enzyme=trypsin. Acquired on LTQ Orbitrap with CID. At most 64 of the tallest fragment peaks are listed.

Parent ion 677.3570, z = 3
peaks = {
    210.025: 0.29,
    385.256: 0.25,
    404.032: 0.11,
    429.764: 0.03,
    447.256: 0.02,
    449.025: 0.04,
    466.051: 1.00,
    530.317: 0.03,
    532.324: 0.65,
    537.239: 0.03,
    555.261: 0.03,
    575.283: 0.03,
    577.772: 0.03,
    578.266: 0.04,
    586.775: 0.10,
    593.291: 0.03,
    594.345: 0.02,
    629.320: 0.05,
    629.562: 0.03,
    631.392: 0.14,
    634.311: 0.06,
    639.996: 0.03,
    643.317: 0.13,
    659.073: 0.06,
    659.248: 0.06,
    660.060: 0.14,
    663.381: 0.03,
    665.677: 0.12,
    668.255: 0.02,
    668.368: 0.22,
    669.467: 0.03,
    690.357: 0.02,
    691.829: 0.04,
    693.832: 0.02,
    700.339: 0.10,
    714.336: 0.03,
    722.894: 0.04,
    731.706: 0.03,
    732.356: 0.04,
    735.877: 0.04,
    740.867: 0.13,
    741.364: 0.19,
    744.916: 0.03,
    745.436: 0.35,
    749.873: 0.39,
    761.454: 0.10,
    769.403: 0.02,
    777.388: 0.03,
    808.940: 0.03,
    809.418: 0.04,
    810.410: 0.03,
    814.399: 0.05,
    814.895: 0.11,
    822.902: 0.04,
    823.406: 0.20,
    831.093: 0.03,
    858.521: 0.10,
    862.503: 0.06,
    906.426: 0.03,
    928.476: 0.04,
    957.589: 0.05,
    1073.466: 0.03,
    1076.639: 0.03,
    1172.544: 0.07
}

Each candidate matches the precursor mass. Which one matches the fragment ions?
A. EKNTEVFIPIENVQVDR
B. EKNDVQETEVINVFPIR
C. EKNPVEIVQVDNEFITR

B: EKNDVQETEVINVFPIR.

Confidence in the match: 99%
Annotation: 385.256 y3+; 429.764 y7++; 532.324 y4+; 537.239 b9++; 577.772 b10-H2O++; 578.266 b10-NH3++; 586.775 b10++; 594.345 y10++; 631.392 y5+; 634.311 b11-H2O++; 643.317 b11++; 691.829 b12-NH3++; 700.339 b12++; 714.336 b6+; 722.894 y12++; 740.867 b13-H2O++; 741.364 b13-NH3++; 745.436 y6+; 749.873 b13++; 814.399 b14-H2O++; 814.895 b14-NH3++; 823.406 b14++; 858.521 y7+; 928.476 b16++; 957.589 y8+; 1073.466 b9+; 1172.544 b10+